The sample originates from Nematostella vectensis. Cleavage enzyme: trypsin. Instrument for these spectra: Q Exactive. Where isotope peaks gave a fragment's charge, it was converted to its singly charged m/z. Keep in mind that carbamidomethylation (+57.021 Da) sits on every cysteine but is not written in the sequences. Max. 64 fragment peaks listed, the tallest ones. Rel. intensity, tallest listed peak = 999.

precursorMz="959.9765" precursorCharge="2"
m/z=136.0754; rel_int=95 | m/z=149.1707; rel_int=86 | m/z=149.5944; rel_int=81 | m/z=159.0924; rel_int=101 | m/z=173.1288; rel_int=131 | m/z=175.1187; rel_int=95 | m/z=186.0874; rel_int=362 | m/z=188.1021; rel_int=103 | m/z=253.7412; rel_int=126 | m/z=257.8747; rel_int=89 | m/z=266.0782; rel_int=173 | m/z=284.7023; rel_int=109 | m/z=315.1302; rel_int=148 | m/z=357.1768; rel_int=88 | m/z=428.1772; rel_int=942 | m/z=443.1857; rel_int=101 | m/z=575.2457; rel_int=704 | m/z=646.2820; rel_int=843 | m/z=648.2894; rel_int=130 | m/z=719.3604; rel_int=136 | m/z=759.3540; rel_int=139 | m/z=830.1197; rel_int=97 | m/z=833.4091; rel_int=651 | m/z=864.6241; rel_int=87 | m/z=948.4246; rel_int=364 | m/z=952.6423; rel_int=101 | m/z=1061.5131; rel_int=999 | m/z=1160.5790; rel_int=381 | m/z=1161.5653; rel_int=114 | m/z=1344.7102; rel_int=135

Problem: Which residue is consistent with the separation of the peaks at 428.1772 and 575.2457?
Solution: The peaks are 147.0685 apart, matching phenylalanine (F) with residue mass 147.0684.

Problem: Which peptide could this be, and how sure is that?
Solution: [Acetyl]-AGQEFALVLDGGGPWGFR - high, 99%

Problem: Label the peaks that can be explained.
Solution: {"1061.51": "y10", "428.18": "b4", "646.28": "b6", "575.25": "b5", "833.41": "y8", "1160.58": "y11", "948.42": "y9", "186.09": "internal-GQ", "315.13": "internal-GQE", "719.36": "y6", "1344.71": "y13", "159.09": "immonium W", "175.12": "y1"}